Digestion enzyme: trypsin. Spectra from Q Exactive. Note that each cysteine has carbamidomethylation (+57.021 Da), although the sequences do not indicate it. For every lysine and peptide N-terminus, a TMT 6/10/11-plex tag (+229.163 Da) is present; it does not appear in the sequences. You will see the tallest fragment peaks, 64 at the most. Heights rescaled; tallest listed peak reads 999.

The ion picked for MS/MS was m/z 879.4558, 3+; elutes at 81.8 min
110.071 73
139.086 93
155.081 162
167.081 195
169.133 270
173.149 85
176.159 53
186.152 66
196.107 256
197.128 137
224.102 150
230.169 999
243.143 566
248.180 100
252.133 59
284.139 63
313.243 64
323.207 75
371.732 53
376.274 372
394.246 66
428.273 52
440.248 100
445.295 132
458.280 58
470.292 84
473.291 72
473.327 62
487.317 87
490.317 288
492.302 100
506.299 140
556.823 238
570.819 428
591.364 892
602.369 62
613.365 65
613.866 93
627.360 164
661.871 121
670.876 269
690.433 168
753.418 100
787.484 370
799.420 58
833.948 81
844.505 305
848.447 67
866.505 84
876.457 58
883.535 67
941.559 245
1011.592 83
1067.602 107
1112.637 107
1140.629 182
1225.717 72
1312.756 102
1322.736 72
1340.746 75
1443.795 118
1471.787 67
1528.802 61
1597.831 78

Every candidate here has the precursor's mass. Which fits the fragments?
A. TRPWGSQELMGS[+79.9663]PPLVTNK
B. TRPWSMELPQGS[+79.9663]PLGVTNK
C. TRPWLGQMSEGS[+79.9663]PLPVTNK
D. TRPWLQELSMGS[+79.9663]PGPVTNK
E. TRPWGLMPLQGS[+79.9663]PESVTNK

Option D: TRPWLQELSMGS[+79.9663]PGPVTNK.

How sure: 0.90
Interpreted peaks: 155.081 int. PG, 169.133 int. PV-CO, 197.128 int. PV, 230.169 whole tag, 252.133 int. PGP, 284.139 int. PW, 376.274 y(1), 394.246 y(5)^2+, 470.292 b(2)-NH3, 473.291 y(2)-NH3, 487.317 b(2), 490.317 y(2), 506.299 b(6)^2+, 570.819 b(7)^2+, 591.364 y(3), 627.360 b(8)^2+, 661.871 b(9)-H2O^2+, 670.876 b(9)^2+, 690.433 y(4), 753.418 b(4)-NH3, 787.484 y(5), 799.420 b(12)-H3PO4^2+, 844.505 y(6), 866.505 b(5)-NH3, 876.457 b(14)-H3PO4^2+, 883.535 b(5), 941.559 y(7), 1011.592 b(6), 1067.602 y(9)-H3PO4, 1112.637 a(7), 1140.629 b(7), 1312.756 a(9), 1322.736 b(9)-H2O, 1340.746 b(9), 1443.795 a(10), 1471.787 b(10), 1528.802 b(11), 1597.831 b(12)-H3PO4